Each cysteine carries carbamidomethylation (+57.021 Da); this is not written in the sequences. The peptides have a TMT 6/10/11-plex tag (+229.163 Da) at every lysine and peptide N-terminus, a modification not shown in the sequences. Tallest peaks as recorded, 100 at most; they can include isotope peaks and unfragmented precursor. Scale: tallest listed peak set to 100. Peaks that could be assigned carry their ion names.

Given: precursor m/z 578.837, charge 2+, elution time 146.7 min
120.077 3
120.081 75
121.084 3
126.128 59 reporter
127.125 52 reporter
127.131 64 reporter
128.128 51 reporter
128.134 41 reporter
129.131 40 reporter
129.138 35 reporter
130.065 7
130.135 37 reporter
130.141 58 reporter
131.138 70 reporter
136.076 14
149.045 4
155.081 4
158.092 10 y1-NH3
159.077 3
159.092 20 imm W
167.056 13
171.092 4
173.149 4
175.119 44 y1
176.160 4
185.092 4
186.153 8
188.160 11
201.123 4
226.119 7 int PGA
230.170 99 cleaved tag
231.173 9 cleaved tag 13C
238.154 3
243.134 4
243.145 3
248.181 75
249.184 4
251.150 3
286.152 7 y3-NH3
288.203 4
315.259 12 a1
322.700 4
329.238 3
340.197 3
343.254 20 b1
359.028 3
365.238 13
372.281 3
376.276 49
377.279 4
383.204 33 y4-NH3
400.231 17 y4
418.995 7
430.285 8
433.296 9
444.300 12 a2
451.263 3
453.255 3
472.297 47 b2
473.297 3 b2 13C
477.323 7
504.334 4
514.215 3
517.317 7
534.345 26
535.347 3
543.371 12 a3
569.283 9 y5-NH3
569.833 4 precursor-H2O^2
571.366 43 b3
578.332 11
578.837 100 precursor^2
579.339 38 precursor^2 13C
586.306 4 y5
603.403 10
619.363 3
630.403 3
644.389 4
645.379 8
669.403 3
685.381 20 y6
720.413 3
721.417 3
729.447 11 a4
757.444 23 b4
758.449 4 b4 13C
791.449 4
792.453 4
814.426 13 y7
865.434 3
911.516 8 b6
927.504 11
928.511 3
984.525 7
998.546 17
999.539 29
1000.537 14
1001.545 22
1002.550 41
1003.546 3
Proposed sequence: LEVWPGAR (99%)
Modified residues: only the fixed ones | Formula: C51[13C]4H86N13[15N]O13 | Share of listed intensity explained: 64% | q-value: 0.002

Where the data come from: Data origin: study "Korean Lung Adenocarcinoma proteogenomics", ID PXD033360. The sample is from Homo sapiens. Protease used: trypsin. MS instrument: Q Exactive | fragmentation: HCD.